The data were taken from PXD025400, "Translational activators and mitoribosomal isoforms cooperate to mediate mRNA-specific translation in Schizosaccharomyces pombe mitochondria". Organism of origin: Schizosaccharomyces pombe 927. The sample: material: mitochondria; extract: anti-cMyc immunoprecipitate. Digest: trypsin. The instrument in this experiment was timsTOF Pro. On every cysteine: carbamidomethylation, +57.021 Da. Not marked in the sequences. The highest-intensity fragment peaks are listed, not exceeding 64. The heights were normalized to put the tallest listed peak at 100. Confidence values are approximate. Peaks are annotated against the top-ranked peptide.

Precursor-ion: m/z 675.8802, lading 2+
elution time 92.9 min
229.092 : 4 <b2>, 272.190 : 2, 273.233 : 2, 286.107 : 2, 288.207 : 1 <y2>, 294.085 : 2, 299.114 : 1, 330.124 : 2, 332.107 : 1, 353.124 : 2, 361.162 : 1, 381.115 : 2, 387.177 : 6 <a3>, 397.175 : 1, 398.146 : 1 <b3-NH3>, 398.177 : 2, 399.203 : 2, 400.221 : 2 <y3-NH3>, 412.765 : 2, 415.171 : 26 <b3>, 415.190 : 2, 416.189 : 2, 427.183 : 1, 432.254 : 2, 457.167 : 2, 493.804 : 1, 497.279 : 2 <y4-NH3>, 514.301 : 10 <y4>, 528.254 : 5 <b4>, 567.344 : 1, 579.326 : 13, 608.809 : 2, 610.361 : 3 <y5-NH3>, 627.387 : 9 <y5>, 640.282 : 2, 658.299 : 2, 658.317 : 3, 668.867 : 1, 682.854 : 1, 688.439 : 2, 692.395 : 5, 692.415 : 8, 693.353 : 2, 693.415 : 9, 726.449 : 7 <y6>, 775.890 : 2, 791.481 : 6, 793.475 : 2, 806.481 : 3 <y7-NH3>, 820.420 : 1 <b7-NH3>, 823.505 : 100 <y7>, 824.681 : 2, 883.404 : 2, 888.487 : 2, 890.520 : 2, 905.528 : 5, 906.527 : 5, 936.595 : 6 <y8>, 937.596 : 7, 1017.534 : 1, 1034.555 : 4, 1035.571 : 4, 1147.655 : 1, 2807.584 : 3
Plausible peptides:
1. NNWLPVLPELR (prob. 99%)
PTMs: none
Molecular formula: C63H99N17O16
Calculated monoisotopic mass: 1349.7456 Da
Matched intensity: 58%
Bond coverage: 7 of 10
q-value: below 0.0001
Probable second peptide in the scan: DSLENVLFSVAR, charge 2, m/z 675.35; its peaks: y4 432.25, y5 579.33, y6 692.42, y7 791.48, y8 905.53, y10 1147.66